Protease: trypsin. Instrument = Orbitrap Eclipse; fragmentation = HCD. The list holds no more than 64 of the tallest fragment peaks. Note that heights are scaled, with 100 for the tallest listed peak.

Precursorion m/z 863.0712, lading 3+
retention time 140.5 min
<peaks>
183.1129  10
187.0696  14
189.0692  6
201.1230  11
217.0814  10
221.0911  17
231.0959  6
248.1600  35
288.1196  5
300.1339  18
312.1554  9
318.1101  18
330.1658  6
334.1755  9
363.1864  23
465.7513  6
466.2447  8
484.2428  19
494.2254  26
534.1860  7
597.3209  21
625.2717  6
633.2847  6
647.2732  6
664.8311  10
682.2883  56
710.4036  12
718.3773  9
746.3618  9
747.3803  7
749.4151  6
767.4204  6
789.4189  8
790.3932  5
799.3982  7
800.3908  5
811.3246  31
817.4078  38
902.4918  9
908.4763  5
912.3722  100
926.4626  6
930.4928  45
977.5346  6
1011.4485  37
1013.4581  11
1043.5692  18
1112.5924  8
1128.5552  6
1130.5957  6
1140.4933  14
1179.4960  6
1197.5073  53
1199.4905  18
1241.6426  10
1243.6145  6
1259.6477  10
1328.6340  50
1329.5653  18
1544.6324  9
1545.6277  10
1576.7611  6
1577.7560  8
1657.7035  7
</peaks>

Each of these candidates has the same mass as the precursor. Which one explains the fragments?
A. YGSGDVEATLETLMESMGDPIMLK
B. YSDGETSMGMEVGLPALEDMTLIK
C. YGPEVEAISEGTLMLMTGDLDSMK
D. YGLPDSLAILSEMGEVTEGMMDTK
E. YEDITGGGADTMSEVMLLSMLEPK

D.

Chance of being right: 99%
Peak identities: int(SL-H2O) 183.1129 | int(GE) 187.0696 | int(MG) 189.0692 | int(SL) 201.1230 | int(SE) 217.0814 | b2 221.0911 | int(TE) 231.0959 | y2 248.1600 | int(TEG) 288.1196 | int(LSE-H2O) 312.1554 | int(EMG) 318.1101 | int(LSE) 330.1658 | b3 334.1755 | y3 363.1864 | y4 494.2254 | int(PDSLAI) 597.3209 | y5 625.2717 | b6 633.2847 | y6 682.2883 | a7 718.3773 | b7 746.3618 | b8-H2O 799.3982 | y7 811.3246 | b8 817.4078 | a9 902.4918 | y8 912.3722 | b9 930.4928 | y9 1011.4485 | b10 1043.5692 | b11-H2O 1112.5924 | b11 1130.5957 | y10 1140.4933 | y11-H2O 1179.4960 | y11 1197.5073 | b12-H2O 1241.6426 | b12 1259.6477 | y14 1544.6324 | y14 13C 1545.6277 | b15 1576.7611 | b15 13C 1577.7560 | y15 1657.7035